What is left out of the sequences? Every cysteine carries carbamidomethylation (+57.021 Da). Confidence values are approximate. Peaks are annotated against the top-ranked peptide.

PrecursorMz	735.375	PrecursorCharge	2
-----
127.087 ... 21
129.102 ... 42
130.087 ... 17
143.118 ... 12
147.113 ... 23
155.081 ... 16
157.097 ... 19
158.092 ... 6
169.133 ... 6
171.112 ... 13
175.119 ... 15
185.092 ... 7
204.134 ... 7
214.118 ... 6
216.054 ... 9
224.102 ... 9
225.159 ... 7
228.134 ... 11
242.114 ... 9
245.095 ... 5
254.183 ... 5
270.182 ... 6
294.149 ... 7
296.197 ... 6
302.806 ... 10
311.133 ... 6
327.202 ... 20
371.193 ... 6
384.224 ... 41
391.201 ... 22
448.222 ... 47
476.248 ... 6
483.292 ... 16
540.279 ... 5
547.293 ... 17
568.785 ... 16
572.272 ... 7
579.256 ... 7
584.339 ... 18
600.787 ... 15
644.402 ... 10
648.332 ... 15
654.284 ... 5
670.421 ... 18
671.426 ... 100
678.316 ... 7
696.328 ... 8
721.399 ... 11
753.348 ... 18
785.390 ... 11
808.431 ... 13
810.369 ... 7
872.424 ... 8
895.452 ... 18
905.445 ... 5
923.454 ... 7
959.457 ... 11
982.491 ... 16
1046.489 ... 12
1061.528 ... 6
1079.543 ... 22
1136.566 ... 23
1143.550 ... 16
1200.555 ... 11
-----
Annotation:
147.113 y1
294.149 y2
391.201 y3
448.222 y4
547.293 y5
648.332 y6
785.390 y7
872.424 y8
959.457 y9
1046.489 y10
1143.550 y11
572.272 y11²⁺
1200.555 y12
600.787 y12²⁺
157.097 b2
270.182 b3
327.202 b4
923.454 b10
1079.543 b12
540.279 b12²⁺
130.087 y1-NH3
384.224 y4-CH4SO
483.292 y5-CH4SO
584.339 y6-CH4SO
721.399 y7-CH4SO
808.431 y8-CH4SO
982.491 y10-CH4SO
1136.566 y12-CH4SO
568.785 y12-CH4SO²⁺
905.445 b10-H2O
1061.528 b12-H2O
129.102 a2
127.087 internal GP-CO
143.118 internal GI-CO
155.081 internal GP
171.112 internal GI
185.092 internal PS
224.102 internal GPS-H2O
228.134 internal GIG
242.114 internal GPS
245.095 internal PM[+15.9949]
Top candidate: VGIGPSSSHTVGPM[+15.9949]K
Confidence: very high
Mods: oxidation on M14 | Chemical formula: C62H104N18O21S | Matched intensity: 68% | Bond coverage: 13 of 14 | From protein: L-serine dehydratase (sdaA, B4EYC1) | Protein positions: 10-24 | Neutral mass: 1468.735 Da | Order not shown by the fragments: V1-G2

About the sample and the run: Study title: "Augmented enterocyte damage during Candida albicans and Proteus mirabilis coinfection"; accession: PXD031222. Species listed for the study: Candida albicans and Proteus mirabilis HI4320. The sample: strain: HI4320; medium: KBM cell culture medium; treatment: none (unconditioned medium); time: 5 h. Digestion of the proteins employed trypsin. Data were collected on Q Exactive HF.